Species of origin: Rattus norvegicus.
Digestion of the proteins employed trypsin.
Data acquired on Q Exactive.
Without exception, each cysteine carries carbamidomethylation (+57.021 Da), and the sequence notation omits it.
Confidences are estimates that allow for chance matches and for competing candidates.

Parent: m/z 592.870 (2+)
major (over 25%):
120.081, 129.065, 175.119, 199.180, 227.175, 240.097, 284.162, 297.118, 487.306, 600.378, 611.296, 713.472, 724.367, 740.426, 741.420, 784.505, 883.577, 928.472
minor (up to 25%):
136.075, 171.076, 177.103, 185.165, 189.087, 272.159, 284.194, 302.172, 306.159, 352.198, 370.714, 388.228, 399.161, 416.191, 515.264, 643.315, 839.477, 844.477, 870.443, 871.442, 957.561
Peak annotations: 175.119 = y1, 388.228 = y4, 487.306 = y5, 600.378 = y6, 713.472 = y7, 784.505 = y8, 883.577 = y9, 189.087 = b2, 302.172 = b3, 171.076 = b2-18, 284.162 = b3-18
Call: STLVAIIVGVGR (almost certain, 99%)
Molecular formula: C53H97N15O15
Precursor neutral mass: 1183.725 Da